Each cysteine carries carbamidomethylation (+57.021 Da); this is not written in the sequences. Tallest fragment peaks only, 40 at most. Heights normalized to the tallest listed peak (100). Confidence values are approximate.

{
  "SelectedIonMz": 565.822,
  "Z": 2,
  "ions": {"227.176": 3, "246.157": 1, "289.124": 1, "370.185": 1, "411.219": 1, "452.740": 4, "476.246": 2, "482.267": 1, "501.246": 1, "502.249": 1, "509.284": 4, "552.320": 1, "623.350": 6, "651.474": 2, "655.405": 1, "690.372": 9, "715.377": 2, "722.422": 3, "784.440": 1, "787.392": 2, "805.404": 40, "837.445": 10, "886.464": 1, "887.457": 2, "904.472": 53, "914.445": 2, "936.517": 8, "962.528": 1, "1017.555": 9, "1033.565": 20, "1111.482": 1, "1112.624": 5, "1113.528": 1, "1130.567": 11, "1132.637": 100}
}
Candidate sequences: {"LLVDK[+86.0368]ETAR": "fairly confident, 90%"}
Mods: hydroxyisobutyrylation on K5
Explained intensity: 42%
Protein's organism: Mus musculus
Order not shown by the fragments: A8-R9
Annotated peaks: 904.472 -> y7, 805.404 -> y6, 690.372 -> y5, 1017.555 -> y8, 509.284 -> y8(2+), 452.740 -> y7(2+), 227.176 -> b2, 476.246 -> y4, 787.392 -> y6-H2O, 887.457 -> y7-NH3, 246.157 -> y2, 886.464 -> y7-H2O, 655.405 -> b5, 784.440 -> b6

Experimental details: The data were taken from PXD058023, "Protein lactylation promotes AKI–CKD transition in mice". The sample comes from Mus musculus. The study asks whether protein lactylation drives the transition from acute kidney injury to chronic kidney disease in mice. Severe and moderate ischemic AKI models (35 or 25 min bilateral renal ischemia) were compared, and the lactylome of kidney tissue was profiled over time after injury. Experimental condition: material: kidney. The peptides result from digestion with trypsin. Measured on timsTOF Pro. Note that fragments of known charge are reported as if singly charged.